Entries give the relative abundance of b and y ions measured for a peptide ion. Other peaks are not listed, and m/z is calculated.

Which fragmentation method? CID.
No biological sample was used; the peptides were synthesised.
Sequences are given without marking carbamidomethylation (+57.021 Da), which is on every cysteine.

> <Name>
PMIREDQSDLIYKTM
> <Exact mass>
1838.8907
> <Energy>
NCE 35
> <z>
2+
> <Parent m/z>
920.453
MZ	abundance	ion
342.185	7	b3
379.201	76	y3
442.233	5	y7(2+)
479.227	10	b8(2+)
498.286	43	b4
536.740	150	b9(2+)
542.264	136	y4
593.282	231	b10(2+)
607.292	9	y10(2+)
627.328	32	b5
649.824	141	b11(2+)
655.348	42	y5
671.813	13	y11(2+)
731.356	93	b12(2+)
742.355	316	b6
749.864	9	y12(2+)
768.432	139	y6
795.403	177	b13(2+)
806.406	36	y13(2+)
845.927	865	b14(2+)
870.414	83	b7
871.926	47	y14(2+)
883.459	61	y7
957.446	57	b8
970.491	10	y8
1072.473	400	b9
1098.550	121	y9
1185.557	255	b10
1213.577	22	y10
1298.641	1000	b11
1342.620	11	y11
1461.704	441	b12
1589.799	49	b13
1611.805	3	y13

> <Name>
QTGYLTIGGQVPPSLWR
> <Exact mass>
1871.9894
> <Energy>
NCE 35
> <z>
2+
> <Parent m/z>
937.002
MZ	abundance	ion
287.135	1	b3
361.198	24	y2
450.198	7	b4
474.282	21	y3
520.288	2	y9(2+)
561.314	6	y4
563.282	17	b5
605.341	2	y11(2+)
655.864	2	y12(2+)
658.367	37	y5
664.330	12	b6
712.406	4	y13(2+)
755.420	1000	y6
777.414	36	b7
793.938	5	y14(2+)
822.449	17	y15(2+)
834.436	14	b8
854.488	110	y7
891.457	13	b9
982.547	24	y8
1019.516	35	b10
1039.568	79	y9
1096.590	306	y10
1118.584	299	b11
1209.674	72	y11
1215.637	13	b12
1310.722	83	y12
1312.690	11	b13
1399.722	13	b14
1423.806	26	y13
1512.806	21	b15
1586.869	3	y14
1643.890	5	y15
1698.885	10	b16
1744.938	1	y16

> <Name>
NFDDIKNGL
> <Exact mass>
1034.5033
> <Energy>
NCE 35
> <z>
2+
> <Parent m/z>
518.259
MZ	abundance	ion
189.123	24	y2
216.134	7	y4(2+)
262.119	346	b2
303.166	33	y3
330.190	5	y6(2+)
377.146	65	b3
387.703	8	y7(2+)
424.201	4	b7(2+)
431.261	305	y4
452.712	66	b8(2+)
461.237	107	y8(2+)
492.173	137	b4
544.345	127	y5
605.257	163	b5
659.372	210	y6
733.352	23	b6
774.399	1000	y7
847.394	28	b7
904.416	45	b8
921.468	9	y8

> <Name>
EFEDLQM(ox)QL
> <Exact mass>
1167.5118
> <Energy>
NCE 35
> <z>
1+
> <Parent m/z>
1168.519
MZ	abundance	ion
406.161	9	b3
407.196	283	y3
521.188	44	b4
535.254	322	y4
634.272	130	b5
648.339	148	y5
762.330	359	b6
763.365	240	y6
892.408	270	y7
909.366	610	b7
1037.424	1000	b8
1039.476	33	y8

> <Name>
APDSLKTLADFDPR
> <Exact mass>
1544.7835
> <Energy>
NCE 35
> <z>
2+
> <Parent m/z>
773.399
MZ	abundance	ion
272.172	504	y2
284.124	8	b3
371.156	4	b4
387.199	28	y3
417.211	2	y7(2+)
449.256	3	b9(2+)
467.735	1	y8(2+)
484.240	22	b5
506.769	2	b10(2+)
534.267	47	y4
580.303	4	b11(2+)
588.325	6	y10(2+)
612.335	28	b6
631.841	32	y11(2+)
649.294	22	y5
686.343	10	b13(2+)
689.354	22	y12(2+)
713.383	18	b7
720.331	54	y6
826.467	35	b8
833.415	23	y7
897.504	37	b9
934.463	76	y8
1012.531	128	b10
1062.558	38	y9
1159.599	22	b11
1175.642	5	y10
1262.674	10	y11
1274.626	1000	b12
1371.679	2	b13
1377.701	3	y12

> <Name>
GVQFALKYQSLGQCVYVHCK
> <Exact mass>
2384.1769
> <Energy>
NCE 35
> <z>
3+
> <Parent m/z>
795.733
MZ	abundance	ion
272.139	54	y4(2+)
285.156	91	b3
307.143	118	y2
353.671	29	y5(2+)
403.205	56	y6(2+)
432.224	123	b4
444.202	353	y3
454.255	58	b8(2+)
483.220	173	y7(2+)
503.261	163	b5
518.285	65	b9(2+)
543.271	225	y4
547.250	89	y8(2+)
561.801	58	b10(2+)
575.760	255	y9(2+)
616.345	184	b6
618.343	80	b11(2+)
632.302	191	y10(2+)
646.854	141	b12(2+)
675.818	159	y11(2+)
706.334	744	y5
790.898	5	b14(2+)
805.403	283	y6
821.379	272	y13(2+)
840.432	86	b15(2+)
885.427	400	y14(2+)
907.504	137	b8
921.964	67	b16(2+)
941.969	724	y15(2+)
965.433	483	y7
971.498	67	b17(2+)
977.487	592	y16(2+)
1035.562	219	b9
1051.021	1000	y17(2+)
1093.492	134	y8
1115.051	343	y18(2+)
1120.043	136	b19(2+)
1122.594	110	b10
1150.513	383	y9
1164.585	21	y19(2+)
1235.678	194	b11
1263.597	36	y10
1292.700	46	b12
1350.629	43	y11
1478.688	5	y12
1580.789	3	b14
1641.751	4	y13
1842.921	7	b16
1941.989	12	b17